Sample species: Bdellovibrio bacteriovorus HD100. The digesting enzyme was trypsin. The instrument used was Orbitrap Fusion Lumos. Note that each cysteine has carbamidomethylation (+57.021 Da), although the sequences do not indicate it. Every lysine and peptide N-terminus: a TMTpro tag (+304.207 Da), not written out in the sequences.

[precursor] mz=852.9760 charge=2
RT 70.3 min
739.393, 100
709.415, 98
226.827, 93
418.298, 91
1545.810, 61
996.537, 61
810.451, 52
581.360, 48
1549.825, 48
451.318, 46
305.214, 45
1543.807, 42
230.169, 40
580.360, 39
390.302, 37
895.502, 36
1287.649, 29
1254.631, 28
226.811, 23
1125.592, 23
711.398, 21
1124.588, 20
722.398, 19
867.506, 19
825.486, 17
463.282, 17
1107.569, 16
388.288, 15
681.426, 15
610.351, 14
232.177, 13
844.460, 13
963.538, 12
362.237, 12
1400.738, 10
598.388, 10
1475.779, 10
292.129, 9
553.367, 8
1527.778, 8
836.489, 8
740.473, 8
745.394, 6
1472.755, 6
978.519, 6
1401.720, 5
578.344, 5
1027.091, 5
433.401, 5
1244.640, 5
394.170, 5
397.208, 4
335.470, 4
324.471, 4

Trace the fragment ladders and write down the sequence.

Precursor m/z = 852.9760, charge = 2+, neutral mass = 1703.937 Da.

y ladder from the C-terminus, baseline water + proton = 19.018:
y1 451.318: +432.300 = K(+304.21)
y2 580.360: +129.042 = E
y4 810.451: +230.091 = possibly E + T, or M + V
y6 1124.588: +314.137 = possibly Q + W
y7 1287.649: +163.061 = Y
From: last y ion; to: whole peptide (MH+); difference: 417.30 = L/I with the terminal +304.21

Start at 1.007 (a proton) and follow the b series from the N-terminus:
b1 418.298: +417.291 = L/I with the terminal +304.21
b2 581.360: +163.062 = Y
b3 709.415: +128.055 = Q
b4 895.502: +186.087 = W
b5 996.537: +101.035 = T
b6 1125.592: +129.055 = E
b7 1254.631: +129.039 = E
Between the last b ion and the whole peptide (MH+ - H2O): 432.30 = K(+304.21)

LYQWTEEK matches; calculated mass 1703.938 Da. Note that the steps do not separate L from I.

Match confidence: 99%
What each peak is:
mz,ion
451.32,y1
580.36,y2
810.45,y4
1124.59,y6
1287.65,y7
418.30,b1
581.36,b2
709.42,b3
895.50,b4
996.54,b5
1125.59,b6
1254.63,b7
1107.57,b6-18
390.30,a1
553.37,a2
681.43,a3
867.51,a4
844.46,p-17(2+)
292.13,int YQ
305.21,cleaved tag